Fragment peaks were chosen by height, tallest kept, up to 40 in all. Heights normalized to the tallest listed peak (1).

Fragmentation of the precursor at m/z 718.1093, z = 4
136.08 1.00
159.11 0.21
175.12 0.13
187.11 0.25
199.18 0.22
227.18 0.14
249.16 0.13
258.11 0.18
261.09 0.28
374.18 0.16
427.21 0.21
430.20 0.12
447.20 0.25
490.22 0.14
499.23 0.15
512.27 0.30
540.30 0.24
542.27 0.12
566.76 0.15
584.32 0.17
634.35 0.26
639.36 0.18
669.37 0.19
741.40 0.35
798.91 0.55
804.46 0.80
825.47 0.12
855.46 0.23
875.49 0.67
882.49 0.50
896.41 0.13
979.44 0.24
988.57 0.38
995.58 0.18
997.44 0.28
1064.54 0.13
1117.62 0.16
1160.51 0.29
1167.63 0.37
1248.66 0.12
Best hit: VAGHFPGDDTYIDGSGIGDIGSVVLHDR
Conf.: very strong, 99%
Calculated mass: 2868.3678 Da
Measured neutral mass: 2868.408 Da
Ion assignments: 175.12 is y1, 427.21 is y3, 540.30 is y4, 639.36 is y5, 825.47 is y7, 882.49 is y8, 995.58 is y9, 1167.63 is y11, 584.32 is y11++, 669.37 is y13++, 741.40 is y15++, 798.91 is y16++, 855.46 is y17++, 512.27 is b5, 997.44 is b10, 499.23 is b10++, 1160.51 is b11, 979.44 is b10-H2O, 490.22 is b10-H2O++, 136.08 is imm Y
Probably co-isolated: SVMELAGITDVTAK, charge 2, m/z 717.89; its peaks: 187.11 is b2, 447.20 is b4, 634.35 is y6, 804.46 is y8, 875.49 is y9, 988.57 is y10, 1117.62 is y11, 1248.66 is y12

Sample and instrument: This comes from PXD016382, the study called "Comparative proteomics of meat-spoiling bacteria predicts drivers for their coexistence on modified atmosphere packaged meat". The sample: material: bacterial cells; medium: meat simulation medium; time: exponential growth phase. Enzyme: trypsin. Fragmentation: HCD; instrument: Q Exactive HF-X.